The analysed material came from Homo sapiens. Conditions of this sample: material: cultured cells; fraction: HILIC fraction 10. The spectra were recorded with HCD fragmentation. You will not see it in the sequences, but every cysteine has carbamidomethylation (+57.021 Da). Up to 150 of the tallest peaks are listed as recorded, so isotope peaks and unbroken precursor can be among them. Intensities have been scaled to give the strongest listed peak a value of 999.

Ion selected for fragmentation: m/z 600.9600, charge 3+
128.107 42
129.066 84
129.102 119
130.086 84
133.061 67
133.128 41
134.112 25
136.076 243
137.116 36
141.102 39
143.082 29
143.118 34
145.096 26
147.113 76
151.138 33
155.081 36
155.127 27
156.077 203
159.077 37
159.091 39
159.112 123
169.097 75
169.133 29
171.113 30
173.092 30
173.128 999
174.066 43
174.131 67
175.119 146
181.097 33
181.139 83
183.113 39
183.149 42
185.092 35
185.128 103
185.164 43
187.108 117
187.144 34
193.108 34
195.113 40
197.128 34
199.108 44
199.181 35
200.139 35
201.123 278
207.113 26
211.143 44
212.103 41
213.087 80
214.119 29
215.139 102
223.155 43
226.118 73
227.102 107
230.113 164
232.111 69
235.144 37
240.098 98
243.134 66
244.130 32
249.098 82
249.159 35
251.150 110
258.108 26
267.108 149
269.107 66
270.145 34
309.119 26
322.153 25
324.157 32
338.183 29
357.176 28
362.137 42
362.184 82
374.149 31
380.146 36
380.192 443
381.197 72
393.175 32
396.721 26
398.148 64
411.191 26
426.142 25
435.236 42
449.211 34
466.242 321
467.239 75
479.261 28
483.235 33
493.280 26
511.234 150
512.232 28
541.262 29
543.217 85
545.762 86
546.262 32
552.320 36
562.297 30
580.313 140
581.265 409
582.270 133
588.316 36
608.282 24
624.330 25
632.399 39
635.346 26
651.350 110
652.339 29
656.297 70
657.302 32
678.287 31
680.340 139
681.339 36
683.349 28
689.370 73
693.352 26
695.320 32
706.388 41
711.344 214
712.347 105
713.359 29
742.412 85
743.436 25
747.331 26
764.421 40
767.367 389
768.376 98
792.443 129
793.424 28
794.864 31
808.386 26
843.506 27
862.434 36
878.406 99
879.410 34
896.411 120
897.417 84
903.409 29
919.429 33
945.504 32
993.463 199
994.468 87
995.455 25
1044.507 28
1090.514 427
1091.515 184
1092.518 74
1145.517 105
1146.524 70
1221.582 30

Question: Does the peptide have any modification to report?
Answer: The answer is no.

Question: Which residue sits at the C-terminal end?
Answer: It is arginine (R).

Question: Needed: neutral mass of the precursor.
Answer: 1799.858 Da; that is (m/z − 1.00728) times 3.

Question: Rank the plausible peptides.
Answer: SIIEHMPPESVDQYR
Posterior probability: 0.99

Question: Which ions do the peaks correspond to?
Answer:
136.076	Imm-Y
159.112	internal SV-28
169.097	internal SV-18
173.128	a2
174.131	a2 isotope
175.119	y1
183.113	b2-18
187.108	internal SV
195.113	internal PP
199.108	internal PE-28
201.123	b2
215.139	internal IE-28
227.102	internal PE
243.134	internal IE
249.098	internal EH-18
267.108	internal EH
269.107	internal HM
324.157	internal PPE
338.183	y2
362.184	internal IEH-18
380.192	internal IEH
381.197	internal IEH isotope
398.148	internal EHM
449.211	y3-17
466.242	y3
493.280	internal IIEH
511.234	internal IEHM
545.762	y9^2
546.262	y9^2 isotope
562.297	b5-18
580.313	b5
581.265	y4
582.270	y4 isotope
680.340	y5
681.339	y5 isotope
683.349	a6
711.344	b6
712.347	b6 isotope
767.367	y6
768.376	y6 isotope
878.406	y7-18
879.410	y7-18 isotope
896.411	y7
897.417	y7 isotope
993.463	y8
994.468	y8 isotope
1090.514	y9
1091.515	y9 isotope
1092.518	y9 2nd isotope

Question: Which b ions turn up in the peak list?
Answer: b2, b5 and b6.

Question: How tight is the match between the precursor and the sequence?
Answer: That is an error of +3.8 ppm, since the calculated m/z is 600.9577.

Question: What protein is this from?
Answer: Exportin-2 (CSE1L, P55060), residues 753 to 767.

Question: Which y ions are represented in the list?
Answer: y1, y2, y3, y4, y5, y6, y7, y8 and y9.